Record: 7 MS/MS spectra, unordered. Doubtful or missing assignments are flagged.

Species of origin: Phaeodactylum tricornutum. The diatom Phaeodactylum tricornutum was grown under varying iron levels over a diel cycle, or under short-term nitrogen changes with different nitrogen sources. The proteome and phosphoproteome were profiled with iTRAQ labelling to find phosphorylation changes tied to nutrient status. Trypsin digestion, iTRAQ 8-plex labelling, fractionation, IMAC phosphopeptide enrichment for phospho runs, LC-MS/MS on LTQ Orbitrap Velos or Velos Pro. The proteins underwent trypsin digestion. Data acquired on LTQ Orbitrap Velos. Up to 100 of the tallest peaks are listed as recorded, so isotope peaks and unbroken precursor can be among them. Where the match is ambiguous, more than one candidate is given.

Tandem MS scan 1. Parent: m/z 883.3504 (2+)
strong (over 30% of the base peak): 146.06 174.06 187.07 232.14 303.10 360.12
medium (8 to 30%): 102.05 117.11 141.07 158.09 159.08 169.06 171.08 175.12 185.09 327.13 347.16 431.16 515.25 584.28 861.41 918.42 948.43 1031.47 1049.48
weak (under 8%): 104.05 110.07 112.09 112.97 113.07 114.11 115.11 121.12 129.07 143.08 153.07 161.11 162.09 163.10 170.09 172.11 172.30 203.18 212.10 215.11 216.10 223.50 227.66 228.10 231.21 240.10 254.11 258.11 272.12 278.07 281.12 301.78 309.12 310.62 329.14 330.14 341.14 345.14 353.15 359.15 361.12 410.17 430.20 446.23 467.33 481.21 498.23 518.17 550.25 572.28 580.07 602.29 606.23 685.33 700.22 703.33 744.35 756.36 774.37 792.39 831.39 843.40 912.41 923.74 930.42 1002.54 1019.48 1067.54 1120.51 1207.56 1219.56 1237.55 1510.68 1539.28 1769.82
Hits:
1. [+42.0106]-MEGASTTSSATSS[+79.9663]VDGR (confidence 0.75)
2. [+42.0106]-MEGASTTSSATS[+79.9663]SVDGR (confidence 0.20)
Peak assignments (top candidate):
y2 232.14
b3 360.12
b2 303.10
b1 174.06
EG internal 187.07
a1 146.06
imm. E 102.05
b4 431.16
y10-98 948.43
EG-18 internal 169.06
y1 175.12
y11-98 1049.48
AS internal 159.08
y9-98 861.41
y1-17 158.09
tag reporter 117.11
y3 347.16
AS-18 internal 141.07
y5-98 515.25
imm. M 104.05
EGA-18 internal 240.10
y7-98 703.33
y6-98 602.29
tag reporter 121.12
tag reporter 115.11
y8-98 774.37
y2-17 215.11
EGA internal 258.11
VDG internal 272.12
y4 446.23
b3 13C 361.12
y3-17 330.14
y13-98 1237.55
tag reporter 114.11
imm. R-17 112.09
GA internal 129.07
GAS internal 216.10
EGAS internal 345.14

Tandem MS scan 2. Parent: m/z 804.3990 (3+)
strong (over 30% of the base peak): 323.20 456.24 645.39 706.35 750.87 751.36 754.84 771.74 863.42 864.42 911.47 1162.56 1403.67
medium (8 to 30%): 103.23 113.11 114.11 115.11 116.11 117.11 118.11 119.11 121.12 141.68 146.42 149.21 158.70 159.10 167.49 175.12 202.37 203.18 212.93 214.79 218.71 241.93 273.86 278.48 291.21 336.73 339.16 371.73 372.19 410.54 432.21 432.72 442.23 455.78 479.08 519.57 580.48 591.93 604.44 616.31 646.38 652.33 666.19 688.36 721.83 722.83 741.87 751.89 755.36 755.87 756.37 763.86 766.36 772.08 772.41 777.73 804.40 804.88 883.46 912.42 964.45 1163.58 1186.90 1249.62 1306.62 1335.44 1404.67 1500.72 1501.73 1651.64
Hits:
1. [+304.2054]-TRT[+79.9663]PAPPGSPTTPSSSSTAAR (confidence 0.90)
2. [+304.2054]-T[+79.9663]RTPAPPGSPTTPSSSSTAAR (confidence 0.05)
Peak assignments (top candidate):
y9 863.42
y16(2+) 750.87
y16(2+) 13C 751.36
y12 1162.56
b3-98 645.39
precursor-98(3+) 771.74
b5 911.47
y9 13C 864.42
y15 1403.67
b5(2+) 456.24
b3-98(2+) 323.20
b3(2+) 372.19
tag reporter 117.11
tag reporter 113.11
precursor-98(3+) 13C 772.08
precursor-98(3+) 13C2 772.41
y1 175.12
y16 1500.72
tag reporter 114.11
tag reporter 121.12
y16 13C 1501.73
y14 1306.62
b9 1249.62
b9-18(2+) 616.31
y10 964.45
tag reporter 118.11
y9(2+) 432.21
y15 13C 1404.67
y8 766.36
b4-98(2+) 371.73
precursor(3+) 804.40
tag reporter 115.11
b6-98(2+) 455.78
PPGS internal 339.16
tag reporter 119.11
tag reporter 116.11
y16-18(2+) 741.87
y9(2+) 13C 432.72

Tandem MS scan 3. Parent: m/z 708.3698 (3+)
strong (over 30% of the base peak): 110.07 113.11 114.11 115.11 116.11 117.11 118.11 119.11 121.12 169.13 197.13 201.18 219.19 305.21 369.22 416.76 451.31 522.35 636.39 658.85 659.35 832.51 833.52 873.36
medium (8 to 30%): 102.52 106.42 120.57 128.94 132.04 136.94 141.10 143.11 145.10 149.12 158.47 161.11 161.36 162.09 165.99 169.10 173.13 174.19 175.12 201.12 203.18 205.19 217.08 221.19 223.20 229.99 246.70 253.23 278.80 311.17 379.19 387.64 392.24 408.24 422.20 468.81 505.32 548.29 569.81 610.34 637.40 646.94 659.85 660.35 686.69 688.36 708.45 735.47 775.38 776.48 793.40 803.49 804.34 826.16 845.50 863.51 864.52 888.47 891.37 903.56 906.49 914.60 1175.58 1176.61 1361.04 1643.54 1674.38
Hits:
1. [+304.2054]-SSS[+79.9663]SASLDTAPVNAK[+304.2054] (confidence 0.40)
2. [+304.2054]-SS[+79.9663]SSASLDTAPVNAK[+304.2054] (confidence 0.25)
3. [+304.2054]-SSSS[+79.9663]ASLDTAPVNAK[+304.2054] (confidence 0.20)
Peak assignments (top candidate):
y3 636.39
y5 832.51
y1 451.31
tag reporter 114.11
tag reporter 119.11
tag reporter 117.11
tag reporter 121.12
tag reporter 115.11
y5(2+) 416.76
y2 522.35
tag reporter 113.11
tag reporter 118.11
tag reporter 116.11
b6-18 873.36
y5 13C 833.52
cleaved tag 305.21
b1 392.24
PVN internal 311.17
b3-98 548.29
y4 735.47
b5 804.34
b6 891.37
b6-98 793.40
y2-17 505.32
y5-17(2+) 408.24
b7-98 906.49
y6 903.56

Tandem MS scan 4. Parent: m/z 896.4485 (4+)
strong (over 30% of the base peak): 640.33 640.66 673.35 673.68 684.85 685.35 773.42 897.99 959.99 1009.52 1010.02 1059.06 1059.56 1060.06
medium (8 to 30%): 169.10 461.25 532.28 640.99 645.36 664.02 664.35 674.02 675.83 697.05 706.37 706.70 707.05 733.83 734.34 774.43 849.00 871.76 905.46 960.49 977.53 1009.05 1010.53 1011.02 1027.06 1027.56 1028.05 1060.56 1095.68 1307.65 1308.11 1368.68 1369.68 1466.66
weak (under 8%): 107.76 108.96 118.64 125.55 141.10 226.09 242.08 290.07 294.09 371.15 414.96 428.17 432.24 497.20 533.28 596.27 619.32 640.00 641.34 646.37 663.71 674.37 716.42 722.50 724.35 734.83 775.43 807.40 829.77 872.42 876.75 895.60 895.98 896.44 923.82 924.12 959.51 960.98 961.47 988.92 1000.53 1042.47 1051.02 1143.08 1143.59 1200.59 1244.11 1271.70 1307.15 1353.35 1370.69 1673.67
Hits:
1. [+304.2054]-SK[+304.2054]RDPATYM[+15.9949]EDVVPAS[+79.9663]DGSVGALATGGAR (confidence 0.60)
2. [+304.2054]-SK[+304.2054]RDPATYM[+15.9949]EDVVPASDGS[+79.9663]VGALATGGAR (confidence 0.30)
Peak assignments (top candidate):
b13(2+) 1059.06
b13(2+) 13C 1059.56
b11(3+) 640.33
y9 773.42
b12(2+) 1009.52
b11(3+) 13C 640.66
b13(2+) 13C2 1060.06
y16-98(2+) 684.85
b12(2+) 13C 1010.02
b12(3+) 673.35
y16-98(2+) 13C 685.35
b12(3+) 13C 673.68
b11(2+) 959.99
y16-98 1368.68
y6 532.28
b11(2+) 13C 960.49
y9 13C 774.43
b12(2+) 13C2 1010.53
y7 645.36
b13(3+) 706.37
b12(3+) 13C2 674.02
b11(3+) 13C2 640.99
y16 1466.66
b13(2+) 13C3 1060.56
b13(3+) 13C 706.70
b19-98(2+) 13C 1307.65
y16-98 13C 1369.68
y16(2+) 13C 734.34
y16(2+) 733.83
b4 1095.68
PA internal 169.10
y7 13C 646.37
y16-98 13C2 1370.69
y14-98 1200.59
y9 13C2 775.43
b19-98(2+) 1307.15
y6 13C 533.28
PA-28 internal 141.10
precursor(4+) 896.44

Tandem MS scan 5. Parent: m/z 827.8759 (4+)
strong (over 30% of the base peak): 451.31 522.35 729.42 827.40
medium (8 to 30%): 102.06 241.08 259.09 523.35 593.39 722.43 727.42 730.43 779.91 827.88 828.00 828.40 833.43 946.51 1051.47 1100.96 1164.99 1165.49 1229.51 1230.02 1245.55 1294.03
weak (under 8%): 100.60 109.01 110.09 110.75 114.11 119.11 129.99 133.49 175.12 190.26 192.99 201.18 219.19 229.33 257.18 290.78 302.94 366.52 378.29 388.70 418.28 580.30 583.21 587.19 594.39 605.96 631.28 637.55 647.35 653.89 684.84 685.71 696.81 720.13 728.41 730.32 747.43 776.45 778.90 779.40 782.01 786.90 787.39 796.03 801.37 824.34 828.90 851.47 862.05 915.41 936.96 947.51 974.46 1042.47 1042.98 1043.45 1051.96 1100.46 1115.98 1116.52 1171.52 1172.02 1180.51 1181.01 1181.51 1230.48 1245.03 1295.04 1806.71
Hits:
1. [+304.2054]-LNDEGIPDREETS[+79.9663]EDDEEEEAAK[+304.2054] (confidence 0.60)
2. [+304.2054]-LNDEGIPDREET[+79.9663]SEDDEEEEAAK[+304.2054] (confidence 0.30)
Peak assignments (top candidate):
y2 522.35
y1 451.31
y3 593.39
b5 833.43
y4 722.43
b18(2+) 1229.51
imm. E 102.06
b17(2+) 1164.99
b19(2+) 1294.03
b17(2+) 13C 1165.49
b18(2+) 13C 1230.02
b16(2+) 13C 1100.96
b6 946.51
y2 13C 523.35
b16-98(2+) 1051.47
b16(2+) 1100.46
b11(2+) 786.90
b3 647.35
b18-98(2+) 1180.51
y5 851.47
tag reporter 114.11
b17-98(2+) 1115.98
b11(2+) 13C 787.39
b19-98(2+) 1245.03
y3 13C 594.39
b18-98(2+) 13C 1181.01
b18-98(2+) 13C2 1181.51
b6 13C 947.51
tag reporter 119.11

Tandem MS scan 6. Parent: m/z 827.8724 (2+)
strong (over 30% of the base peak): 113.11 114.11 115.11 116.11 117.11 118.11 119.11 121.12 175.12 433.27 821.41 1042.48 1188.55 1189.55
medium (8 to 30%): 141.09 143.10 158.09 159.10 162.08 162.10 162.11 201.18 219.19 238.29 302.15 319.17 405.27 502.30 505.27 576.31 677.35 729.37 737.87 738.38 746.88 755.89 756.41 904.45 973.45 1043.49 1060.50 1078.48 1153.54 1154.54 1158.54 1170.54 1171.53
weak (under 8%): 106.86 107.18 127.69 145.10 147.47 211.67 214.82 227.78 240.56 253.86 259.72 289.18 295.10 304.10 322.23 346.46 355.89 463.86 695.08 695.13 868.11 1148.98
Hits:
1. [+304.2054]-QS[+79.9663]SM[+15.9949]GSTASVSGR (confidence 0.65)
2. [+304.2054]-QSS[+79.9663]M[+15.9949]GSTASVSGR (confidence 0.35)
Peak assignments (top candidate):
tag reporter 117.11
tag reporter 113.11
tag reporter 121.12
tag reporter 118.11
b1 433.27
tag reporter 114.11
tag reporter 115.11
tag reporter 116.11
tag reporter 119.11
y1 175.12
y9 821.41
a1 405.27
y6 576.31
y3 319.17
y7 677.35
y1-17 158.09
y10-64 904.45
y3-17 302.15
y5 505.27

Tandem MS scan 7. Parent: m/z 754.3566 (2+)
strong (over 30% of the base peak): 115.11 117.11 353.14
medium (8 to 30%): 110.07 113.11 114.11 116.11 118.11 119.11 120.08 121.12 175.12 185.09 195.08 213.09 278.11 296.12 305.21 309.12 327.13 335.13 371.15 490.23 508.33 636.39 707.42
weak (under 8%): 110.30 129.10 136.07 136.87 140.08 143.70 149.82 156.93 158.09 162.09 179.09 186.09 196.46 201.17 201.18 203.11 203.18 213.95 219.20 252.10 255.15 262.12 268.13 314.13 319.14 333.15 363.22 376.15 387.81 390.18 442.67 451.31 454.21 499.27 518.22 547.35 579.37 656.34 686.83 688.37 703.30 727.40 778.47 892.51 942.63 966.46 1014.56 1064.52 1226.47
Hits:
1. [+42.0106]-S[+79.9663]TTGFNAAGAGK[+304.2054] (confidence 0.40)
2. [+42.0106]-ST[+79.9663]TGFNAAGAGK[+304.2054] (confidence 0.35)
3. [+42.0106]-STT[+79.9663]GFNAAGAGK[+304.2054] (confidence 0.25)
Peak assignments (top candidate):
tag reporter 115.11
tag reporter 117.11
y4 636.39
b4-98 371.15
tag reporter 114.11
y2 508.33
y5 707.42
tag reporter 121.12
tag reporter 116.11
tag reporter 113.11
tag reporter 119.11
tag reporter 118.11
b2-98 213.09
cleaved tag 305.21
b7-98 703.30
y3 579.37
y6 778.47
y1 451.31
y7 892.51
b3-98 314.13
GFNA internal 390.18
GFN internal 319.14
b5-98 518.22
GAG internal 186.09